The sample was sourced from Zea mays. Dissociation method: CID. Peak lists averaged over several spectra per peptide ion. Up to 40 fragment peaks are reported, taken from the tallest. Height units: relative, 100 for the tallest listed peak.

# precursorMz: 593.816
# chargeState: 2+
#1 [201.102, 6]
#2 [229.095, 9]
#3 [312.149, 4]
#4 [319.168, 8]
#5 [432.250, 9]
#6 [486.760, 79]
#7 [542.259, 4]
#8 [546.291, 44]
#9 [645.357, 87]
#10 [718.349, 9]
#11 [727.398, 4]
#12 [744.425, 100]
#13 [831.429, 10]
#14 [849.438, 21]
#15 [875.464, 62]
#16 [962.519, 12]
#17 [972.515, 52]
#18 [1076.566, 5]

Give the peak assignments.
y_3 +SGR at 319.168; y_4 +L at 432.250; y_5 +N at 546.291; y_6 +V at 645.357; y_7 +V at 744.425; y_8 +M at 875.464; y_9 +P at 972.515; y_9²⁺ at 486.760; b_3 +DVP at 312.149; b_5 +MV at 542.259; y_7-NH3 at 727.398; int(PM-CO) at 201.102; int(PM) at 229.095

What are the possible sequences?
DVPMVVNLSGR, probability 0.99

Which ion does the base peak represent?
Ion: y_7. m/z: 744.425. Corresponds to the last 7 residues (VVNLSGR), charge 1+.

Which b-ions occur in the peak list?
b3 and b5.